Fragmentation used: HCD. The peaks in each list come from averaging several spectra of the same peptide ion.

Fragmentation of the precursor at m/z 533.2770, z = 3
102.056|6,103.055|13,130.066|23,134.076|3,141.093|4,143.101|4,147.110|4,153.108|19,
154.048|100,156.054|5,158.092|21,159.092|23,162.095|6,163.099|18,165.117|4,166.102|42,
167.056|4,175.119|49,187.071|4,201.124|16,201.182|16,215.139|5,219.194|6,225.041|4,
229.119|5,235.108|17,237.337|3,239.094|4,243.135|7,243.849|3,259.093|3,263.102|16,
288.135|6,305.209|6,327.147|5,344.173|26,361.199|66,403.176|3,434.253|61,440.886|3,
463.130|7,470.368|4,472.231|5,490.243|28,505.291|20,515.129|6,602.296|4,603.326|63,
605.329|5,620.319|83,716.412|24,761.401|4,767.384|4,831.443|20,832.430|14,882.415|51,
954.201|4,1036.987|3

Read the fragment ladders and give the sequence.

For the precursor at m/z 533.2770 in charge state 3+, the neutral mass is 1596.809 Da.

Take water plus a proton (19.018) as the start and read the y series from the C-terminus:
y1 175.119: +156.101 = R
y2 361.199: +186.080 = W
y3 490.243: +129.044 = E
y4 603.326: +113.083 = L/I
y5 716.412: +113.086 = L/I
y6 831.443: +115.031 = D
Subtract the last y ion from the whole peptide (MH+): 766.37 = a gap (residues unknown)

b series | from N-terminus | start H+ (1.007):
b1 434.253: +433.246 = E with the terminal +304.21
b2 505.291: +71.038 = A
b3 620.319: +115.028 = D
b4 767.384: +147.065 = F
b5 882.415: +115.031 = D

Answer: the peptide is [+304.2054]-EADFDILEWR, with calculated mass 1596.809 Da. Caveat: nothing in these steps tells L from I.

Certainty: 99%
Identified fragments: 620.319 b3+, 361.199 y2+, 603.326 y4+, 434.253 b1+, 882.415 b5+, 175.119 y1+, 490.243 y3+, 344.173 y2-NH3+, 716.412 y5+, 159.092 imm W, 158.092 y1-NH3+, 831.443 y6+, 505.291 b2+, 235.108 internal DF-CO, 263.102 internal DF, 201.124 internal DI-CO, 243.135 internal LE, 305.209 cleaved tag, 102.056 imm E, 472.231 y3-H2O+, 215.139 internal LE-CO, 229.119 internal DI, 187.071 internal AD, 767.384 b4+